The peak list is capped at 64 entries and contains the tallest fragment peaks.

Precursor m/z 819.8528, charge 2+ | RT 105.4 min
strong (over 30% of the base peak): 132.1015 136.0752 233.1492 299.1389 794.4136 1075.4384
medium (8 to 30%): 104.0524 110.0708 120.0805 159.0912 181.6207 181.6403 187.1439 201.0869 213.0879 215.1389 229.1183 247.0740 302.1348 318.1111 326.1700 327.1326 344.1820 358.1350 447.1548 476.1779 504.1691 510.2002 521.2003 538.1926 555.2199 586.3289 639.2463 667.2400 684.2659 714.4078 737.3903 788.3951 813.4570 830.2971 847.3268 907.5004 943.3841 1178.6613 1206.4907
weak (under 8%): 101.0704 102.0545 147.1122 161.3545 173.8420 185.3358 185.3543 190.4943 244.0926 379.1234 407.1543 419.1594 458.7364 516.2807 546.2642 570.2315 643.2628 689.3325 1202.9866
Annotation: {"y(1)": 132.1015, "y(2)": 233.1492, "b(2)": 327.1326, "b(5)": 555.2199, "b(6)": 684.2659, "b(7)": 847.3268, "b(9)": 1075.4384, "b(10)": 1206.4907, "y(2)-H2O": 215.1389, "y(3)-H2O": 344.1820, "y(5)-H2O": 546.2642, "b(5)-NH3": 538.1926, "b(6)-NH3": 667.2400, "b(7)-NH3": 830.2971, "b(8)-NH3": 943.3841, "a(2)": 299.1389, "int(AE)": 201.0869, "int(ID)": 229.1183, "int(NE)": 244.0926, "int(DM)": 247.0740, "int(AET)": 302.1348, "int(DMA)": 318.1111, "int(GGNE)": 358.1350, "int(NEY)": 407.1543, "int(DMAE)": 447.1548, "immonium E": 102.0545, "immonium M": 104.0524, "immonium Y": 136.0752}
Peptide call: YYGGNEYIDMAETL, probability 0.99
Elemental formula: C73H103N15O26S; Calculated monoisotopic mass: 1637.6919 Da; Intensity explained: 59%; Bond coverage: 8 of 13; Precursor neutral mass: 1637.691 Da; Specificity: one end was not made by the enzyme; Order taken from the database: G3-N5, I8-D9, A11-E12

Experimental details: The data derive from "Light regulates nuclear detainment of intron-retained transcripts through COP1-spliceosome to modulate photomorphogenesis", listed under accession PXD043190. The sample derives from Arabidopsis thaliana. Recorded for this sample: genotype: DCS2 overexpression (YFP tag); treatment: immunoprecipitation bait DCS2 (YFP tag). Peptides were generated by digestion with trypsin. How were the spectra acquired? On Orbitrap Fusion, using HCD.